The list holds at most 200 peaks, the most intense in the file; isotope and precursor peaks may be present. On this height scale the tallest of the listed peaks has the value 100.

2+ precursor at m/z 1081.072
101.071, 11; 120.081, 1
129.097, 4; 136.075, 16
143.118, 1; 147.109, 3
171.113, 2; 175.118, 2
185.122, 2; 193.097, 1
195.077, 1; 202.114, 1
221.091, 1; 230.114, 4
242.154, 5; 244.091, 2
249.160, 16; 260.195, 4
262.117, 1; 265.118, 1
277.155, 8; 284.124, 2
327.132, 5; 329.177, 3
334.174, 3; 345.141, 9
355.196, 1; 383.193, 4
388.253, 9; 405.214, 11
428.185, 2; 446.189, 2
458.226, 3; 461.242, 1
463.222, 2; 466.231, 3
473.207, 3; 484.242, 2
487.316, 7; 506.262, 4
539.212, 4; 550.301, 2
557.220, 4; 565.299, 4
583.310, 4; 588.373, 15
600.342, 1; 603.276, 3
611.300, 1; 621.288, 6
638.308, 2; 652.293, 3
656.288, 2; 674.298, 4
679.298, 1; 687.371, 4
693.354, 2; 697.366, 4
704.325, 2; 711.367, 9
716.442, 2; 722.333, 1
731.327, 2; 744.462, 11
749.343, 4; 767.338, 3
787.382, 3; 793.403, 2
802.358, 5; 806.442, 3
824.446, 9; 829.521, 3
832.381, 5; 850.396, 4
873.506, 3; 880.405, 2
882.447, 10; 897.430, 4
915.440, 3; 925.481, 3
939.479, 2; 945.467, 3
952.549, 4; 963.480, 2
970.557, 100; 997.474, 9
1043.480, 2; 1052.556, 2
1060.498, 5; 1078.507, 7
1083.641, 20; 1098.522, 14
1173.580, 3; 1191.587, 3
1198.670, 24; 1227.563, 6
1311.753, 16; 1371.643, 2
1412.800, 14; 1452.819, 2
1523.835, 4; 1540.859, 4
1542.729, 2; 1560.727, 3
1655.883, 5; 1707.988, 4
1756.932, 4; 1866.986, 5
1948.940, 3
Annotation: y2 (260.20) | y3 (388.25) | y5 (588.37) | y7 (744.46) | y8 (873.51) | y9 (970.56) | y10 (1083.64) | y11 (1198.67) | y12 (1311.75) | y13 (1412.80) | y14 (1540.86) | y15 (1655.88) | y16 (1756.93) | b2 (277.16) | b3 (405.21) | b4 (506.26) | b5 (621.29) | b6 (749.34) | b7 (850.40) | b8 (963.48) | b9 (1078.51) | b10 (1191.59) | y9-H2O (952.55) | y14-NH3 (1523.84) | y17-H2O (1866.99) | b5-H2O (603.28) | b7-H2O (832.38) | b8-H2O (945.47) | b9-H2O (1060.50) | b10-H2O (1173.58) | a2 (249.16) | internal QT (230.11) | internal DQ (244.09) | internal PEG (284.12) | internal QTD-H2O (327.13) | internal QTD (345.14) | internal PEGV (383.19) | internal TDQT (446.19) | internal IQTD (458.23) | internal PEGVT (484.24) | internal PEGVTV (583.31) | imm(Q) (101.07) | imm(Y) (136.08)
Top hit: YIQTDQTLDIPEGVTVQIK - 0.99
Modifications: none
Chemical formula: C96H157N23O33
Explained intensity: 66%
Backbone bonds with an ion: 14 of 18
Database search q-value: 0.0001
Stretches of unproven order: Y1-I2, G13-V14, T15-V16, I18-K19

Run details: Protease used: trypsin.